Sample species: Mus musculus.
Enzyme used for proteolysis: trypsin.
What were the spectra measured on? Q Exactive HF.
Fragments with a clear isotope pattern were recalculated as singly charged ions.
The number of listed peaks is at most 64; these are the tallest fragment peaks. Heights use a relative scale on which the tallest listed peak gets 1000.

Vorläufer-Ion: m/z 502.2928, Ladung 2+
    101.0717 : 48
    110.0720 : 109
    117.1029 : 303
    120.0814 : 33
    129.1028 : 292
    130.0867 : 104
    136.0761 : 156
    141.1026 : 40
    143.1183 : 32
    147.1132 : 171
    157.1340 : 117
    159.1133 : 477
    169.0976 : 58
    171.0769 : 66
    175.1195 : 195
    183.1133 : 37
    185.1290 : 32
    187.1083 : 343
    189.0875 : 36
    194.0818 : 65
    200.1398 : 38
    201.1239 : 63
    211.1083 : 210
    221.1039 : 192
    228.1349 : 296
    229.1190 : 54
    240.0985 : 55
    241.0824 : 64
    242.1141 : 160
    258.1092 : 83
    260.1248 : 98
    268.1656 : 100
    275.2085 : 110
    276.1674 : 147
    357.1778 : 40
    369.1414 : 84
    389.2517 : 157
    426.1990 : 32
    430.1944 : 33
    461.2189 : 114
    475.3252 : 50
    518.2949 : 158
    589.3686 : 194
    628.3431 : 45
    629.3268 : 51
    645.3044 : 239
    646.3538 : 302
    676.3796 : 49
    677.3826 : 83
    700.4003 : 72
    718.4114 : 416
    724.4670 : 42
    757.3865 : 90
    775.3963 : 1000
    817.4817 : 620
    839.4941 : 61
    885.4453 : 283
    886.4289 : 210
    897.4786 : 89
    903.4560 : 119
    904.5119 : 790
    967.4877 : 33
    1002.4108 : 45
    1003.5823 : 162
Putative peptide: VSVENSLKK
How sure: high
Theoretical neutral mass: 1002.5710 Da
Intensity explained: 40%
Source protein: Lysine-rich nucleolar protein 1 (Knop1, Q9Z2Q2)
Peaks accounted for: 147.11 -> y1, 275.21 -> y2, 475.33 -> y4, 589.37 -> y5, 718.41 -> y6, 817.48 -> y7, 904.51 -> y8, 187.11 -> b2, 129.10 -> y1-18, 130.09 -> y1-17, 700.40 -> y6-18, 169.10 -> b2-18, 268.17 -> b3-18, 159.11 -> a2, 1003.58 -> precursor, 430.19 -> int(SVEN)